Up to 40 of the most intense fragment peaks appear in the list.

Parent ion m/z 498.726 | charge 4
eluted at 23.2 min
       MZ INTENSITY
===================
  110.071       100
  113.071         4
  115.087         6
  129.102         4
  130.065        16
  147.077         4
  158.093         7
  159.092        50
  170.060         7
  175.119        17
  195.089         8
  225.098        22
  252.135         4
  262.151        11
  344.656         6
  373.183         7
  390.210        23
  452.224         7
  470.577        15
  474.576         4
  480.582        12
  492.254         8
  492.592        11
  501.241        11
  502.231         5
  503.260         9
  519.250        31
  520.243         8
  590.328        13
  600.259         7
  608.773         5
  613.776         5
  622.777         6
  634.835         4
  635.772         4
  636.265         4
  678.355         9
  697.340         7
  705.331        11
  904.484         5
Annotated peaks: imm. H = 110.071 | y(1)-NH3 = 158.093 | imm. W = 159.092 | y(1) = 175.119 | internal-HG = 195.089 | b(2) = 225.098 | y(2) = 262.151 | y(5)-NH3 2+ = 344.656 | y(3)-NH3 = 373.183 | y(3) = 390.210 | y(4)-H2O = 501.241 | y(4)-NH3 = 502.231 | y(4) = 519.250 | y(9)-H2O 2+ = 520.243 | b(13)-NH3 2+ = 635.772 | y(5) = 705.331
Possible sequences: {"HSGSASRN(deam)HHGSAWEQSR": "75%", "none of these": "25%"}

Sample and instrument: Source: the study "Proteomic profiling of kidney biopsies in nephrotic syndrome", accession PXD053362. The biological source of the sample is Homo sapiens. Conditions of this sample: material: laser-microdissected kidney biopsy tissue (FFPE); clinical group: idiopathic nephrotic syndrome. The digest was prepared with trypsin. Note that the data were acquired on Orbitrap Exploris 480 with HCD fragmentation.